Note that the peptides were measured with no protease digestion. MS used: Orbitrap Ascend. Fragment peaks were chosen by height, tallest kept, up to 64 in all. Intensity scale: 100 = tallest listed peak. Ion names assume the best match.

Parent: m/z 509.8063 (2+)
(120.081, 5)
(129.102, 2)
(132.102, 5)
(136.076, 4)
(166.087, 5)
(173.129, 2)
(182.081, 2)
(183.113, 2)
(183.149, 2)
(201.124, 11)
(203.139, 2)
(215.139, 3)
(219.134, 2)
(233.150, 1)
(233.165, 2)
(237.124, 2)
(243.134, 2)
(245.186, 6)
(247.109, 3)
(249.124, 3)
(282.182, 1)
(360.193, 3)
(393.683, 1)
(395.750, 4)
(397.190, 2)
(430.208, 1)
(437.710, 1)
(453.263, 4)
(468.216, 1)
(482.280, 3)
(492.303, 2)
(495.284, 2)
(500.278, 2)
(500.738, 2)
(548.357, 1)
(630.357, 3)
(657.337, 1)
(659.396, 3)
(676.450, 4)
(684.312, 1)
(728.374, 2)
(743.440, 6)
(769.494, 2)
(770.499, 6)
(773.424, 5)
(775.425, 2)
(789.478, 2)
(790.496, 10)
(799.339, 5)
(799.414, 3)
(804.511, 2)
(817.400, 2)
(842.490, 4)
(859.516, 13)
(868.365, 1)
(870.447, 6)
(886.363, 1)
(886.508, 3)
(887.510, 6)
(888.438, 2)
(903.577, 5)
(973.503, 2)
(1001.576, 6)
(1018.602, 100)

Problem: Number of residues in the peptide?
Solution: 8 amino acid residues.

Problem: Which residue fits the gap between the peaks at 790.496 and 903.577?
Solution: The residue matching the gap of 113.081 is leucine or isoleucine (L/I), residue mass 113.084.

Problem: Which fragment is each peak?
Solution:
mz,ion
132.102,y1
245.186,y2
548.357,y4
676.450,y5
790.496,y6
395.750,y6²⁺
903.577,y7
887.510,b7
201.124,a2
859.516,a7
1018.602,parent
120.081,imm(F)

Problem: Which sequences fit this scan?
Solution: DLNKRFIL 0.99

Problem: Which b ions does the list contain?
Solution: b7.

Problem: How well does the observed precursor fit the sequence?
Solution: Error in ppm: +0.9 (calculated m/z 509.8058).

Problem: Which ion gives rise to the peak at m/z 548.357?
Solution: The identity of the m/z 548.357 peak is y4: the last 4 residues (RFIL), charge 1+.